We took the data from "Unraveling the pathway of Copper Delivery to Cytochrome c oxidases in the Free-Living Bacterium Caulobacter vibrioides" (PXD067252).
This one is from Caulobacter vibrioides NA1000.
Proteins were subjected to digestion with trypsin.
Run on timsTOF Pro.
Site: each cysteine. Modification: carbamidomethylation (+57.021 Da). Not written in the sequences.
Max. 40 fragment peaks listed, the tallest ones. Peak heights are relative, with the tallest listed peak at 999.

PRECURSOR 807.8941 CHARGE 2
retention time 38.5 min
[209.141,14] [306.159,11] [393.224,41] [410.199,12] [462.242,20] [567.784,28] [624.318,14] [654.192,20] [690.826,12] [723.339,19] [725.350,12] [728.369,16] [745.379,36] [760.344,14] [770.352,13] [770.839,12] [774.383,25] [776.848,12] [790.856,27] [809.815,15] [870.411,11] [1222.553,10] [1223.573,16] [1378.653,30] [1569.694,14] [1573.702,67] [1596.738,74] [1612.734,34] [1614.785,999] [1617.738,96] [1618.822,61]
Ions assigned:
209.14: a2
306.16: y2
393.22: b4
462.24: y4
723.34: b7
745.38: y6
870.41: b8
1222.55: y10
1378.65: y12
1614.79: precursor
Rank 1: HVGVSNEFPWGVMR
Confidence: probable, 90%
Modifications: none
Mass error: -2.2 ppm
Backbone bonds with an ion: 6 of 13
Protein match: Tas protein (CCNA_03777, A0A0H3CEA3)
Location: 179-192
Taxon: Caulobacter vibrioides
Order not fixed by the main ion series: H1-V2, G3-V4, S5-E7, P9-W10, G11-V12, M13-R14